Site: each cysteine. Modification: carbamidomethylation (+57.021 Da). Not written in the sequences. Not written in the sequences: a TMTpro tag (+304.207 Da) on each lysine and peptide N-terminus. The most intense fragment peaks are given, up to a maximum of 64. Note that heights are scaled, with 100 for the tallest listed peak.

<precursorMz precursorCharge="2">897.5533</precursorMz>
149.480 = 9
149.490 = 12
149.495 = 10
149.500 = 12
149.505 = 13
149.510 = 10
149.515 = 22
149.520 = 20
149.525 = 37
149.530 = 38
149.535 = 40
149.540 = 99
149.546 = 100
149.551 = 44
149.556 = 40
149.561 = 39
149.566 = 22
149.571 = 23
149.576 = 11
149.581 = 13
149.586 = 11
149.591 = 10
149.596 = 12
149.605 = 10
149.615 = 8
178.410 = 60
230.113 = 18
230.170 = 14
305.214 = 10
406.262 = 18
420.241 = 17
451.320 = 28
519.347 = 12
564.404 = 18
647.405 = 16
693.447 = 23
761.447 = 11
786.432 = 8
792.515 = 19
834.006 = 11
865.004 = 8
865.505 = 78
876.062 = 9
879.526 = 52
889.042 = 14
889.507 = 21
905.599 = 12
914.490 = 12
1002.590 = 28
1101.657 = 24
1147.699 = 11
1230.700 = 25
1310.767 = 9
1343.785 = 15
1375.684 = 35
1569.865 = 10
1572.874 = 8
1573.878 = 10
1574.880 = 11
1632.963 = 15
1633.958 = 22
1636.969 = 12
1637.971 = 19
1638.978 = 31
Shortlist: {"TLQNQLVELK": "very strong, 99%"}
Mods: only the fixed ones
Precursor error: +0.7 ppm
Matched intensity: 21%
Species: Homo sapiens
Precursor neutral mass: 1793.092 Da
Order not fixed by the main ion series: none
Identified fragments:
- y1 +K, 451.32
- y2 +L, 564.40
- y3 +E, 693.45
- y4 +V, 792.52
- y5 +L, 905.60
- y7 +NQ, 1147.70
- b1 +T, 406.26
- b2 +L, 519.35
- b3 +Q, 647.41
- b4 +N, 761.45
- b5 +Q, 889.51
- b6 +L, 1002.59
- b7 +V, 1101.66
- b8 +E, 1230.70
- b9 +L, 1343.79
- p-NH3^2+, 889.04
- whole tag, 305.21

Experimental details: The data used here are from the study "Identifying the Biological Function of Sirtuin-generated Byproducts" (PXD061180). The sample analysed here came from Homo sapiens. Peptides were produced with trypsin as the protease. Fragmentation: HCD; instrument: Orbitrap Fusion Lumos.